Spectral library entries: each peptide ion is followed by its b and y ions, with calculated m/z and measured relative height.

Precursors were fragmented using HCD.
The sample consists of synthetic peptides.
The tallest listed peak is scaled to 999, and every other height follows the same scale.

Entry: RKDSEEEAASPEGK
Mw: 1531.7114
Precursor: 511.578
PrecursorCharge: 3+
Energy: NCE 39
* 147.113|143 (y(1))
* 204.134|571 (y(2))
* 215.618|50 (y(4)²⁺)
* 244.135|24 (b(4)²⁺)
* 285.203|21 (b(2))
* 308.656|27 (b(5)²⁺)
* 333.177|109 (y(3))
* 373.177|62 (b(6)²⁺)
* 400.230|203 (b(3))
* 430.230|999 (y(4))
* 437.699|138 (b(7)²⁺)
* 459.214|18 (y(9)²⁺)
* 473.217|98 (b(8)²⁺)
* 487.262|99 (b(4))
* 517.262|406 (y(5))
* 588.299|454 (y(6))
* 616.305|224 (b(5))
* 659.336|337 (y(7))
* 745.348|277 (b(6))
* 788.378|106 (y(8))
* 874.390|139 (b(7))
* 917.421|61 (y(9))
* 945.427|58 (b(8))
* 1016.464|26 (b(9))
//

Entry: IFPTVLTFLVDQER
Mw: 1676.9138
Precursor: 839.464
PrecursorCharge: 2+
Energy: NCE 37
* 175.119|677 (y(1))
* 261.160|167 (b(2))
* 432.220|999 (y(3))
* 547.247|421 (y(4))
* 646.315|232 (y(5))
* 759.400|418 (y(6))
* 906.468|664 (y(7))
* 1007.516|933 (y(8))
* 1120.600|738 (y(9))
* 1219.668|337 (y(10))
* 1320.716|95 (y(11))
* 1417.769|360 (y(12))
//

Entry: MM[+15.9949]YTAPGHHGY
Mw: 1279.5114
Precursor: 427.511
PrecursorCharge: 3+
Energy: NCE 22
* 182.081|228 (y(1))
* 239.103|61 (y(2))
* 257.114|20 (y(4)²⁺)
* 279.083|168 (b(2))
* 334.151|999 (y(6)²⁺)
* 369.670|93 (y(7)²⁺)
* 376.162|83 (y(3))
* 420.193|58 (y(8)²⁺)
* 442.146|73 (b(3))
* 501.725|395 (y(9)²⁺)
* 513.220|50 (y(4))
* 521.715|27 (b(9)²⁺)
* 543.194|234 (b(4))
* 550.226|74 (b(10)²⁺)
* 570.242|229 (y(5))
* 575.243|298 (y(10)²⁺)
* 614.231|126 (b(5))
* 667.295|703 (y(6))
* 738.332|139 (y(7))
* 839.379|100 (y(8))
//

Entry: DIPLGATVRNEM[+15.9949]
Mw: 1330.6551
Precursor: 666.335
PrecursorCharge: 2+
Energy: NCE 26
* 166.053|22 (y(1))
* 229.118|25 (b(2))
* 295.096|2 (y(2))
* 326.171|36 (b(3))
* 409.139|6 (y(3))
* 439.255|7 (b(4))
* 447.211|2 (y(8)²⁺)
* 496.277|8 (b(5))
* 503.753|7 (y(9)²⁺)
* 552.279|999 (y(10)²⁺)
* 565.240|23 (y(4))
* 567.314|7 (b(6))
* 608.821|4 (y(11)²⁺)
* 664.308|22 (y(5))
* 668.361|4 (b(7))
* 765.356|52 (y(6))
* 836.393|30 (y(7))
* 893.415|163 (y(8))
* 923.531|6 (b(9))
* 1006.499|39 (y(9))
* 1103.551|61 (y(10))
* 1166.616|3 (b(11))
//

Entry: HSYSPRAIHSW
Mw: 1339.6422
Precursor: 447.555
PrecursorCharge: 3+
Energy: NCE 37
* 205.097|999 (y(1))
* 225.098|918 (b(2))
* 292.129|575 (y(2))
* 364.677|249 (b(6)²⁺)
* 388.162|67 (b(3))
* 400.196|339 (b(7)²⁺)
* 429.188|79 (y(3))
* 433.735|347 (y(7)²⁺)
* 456.738|751 (b(8)²⁺)
* 475.194|139 (b(4))
* 477.251|72 (y(8)²⁺)
* 525.267|115 (b(9)²⁺)
* 728.347|70 (b(6))
* 769.410|41 (y(6))
* 799.385|124 (b(7))
* 866.463|165 (y(7))
* 912.469|535 (b(8))
* 953.495|129 (y(8))
//

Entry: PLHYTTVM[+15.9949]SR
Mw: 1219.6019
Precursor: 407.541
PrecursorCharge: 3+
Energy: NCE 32
* 174.605|22 (b(3)²⁺)
* 175.119|234 (y(1))
* 211.144|27 (b(2))
* 254.631|70 (y(4)²⁺)
* 256.137|82 (b(4)²⁺)
* 262.151|379 (y(2))
* 306.661|184 (b(5)²⁺)
* 348.203|823 (b(3))
* 357.184|31 (b(6)²⁺)
* 409.186|999 (y(3))
* 505.740|26 (y(8)²⁺)
* 508.255|432 (y(4))
* 511.266|185 (b(4))
* 609.302|336 (y(5))
* 612.314|77 (b(5))
* 710.350|131 (y(6))
* 713.362|97 (b(6))
* 873.413|95 (y(7))
//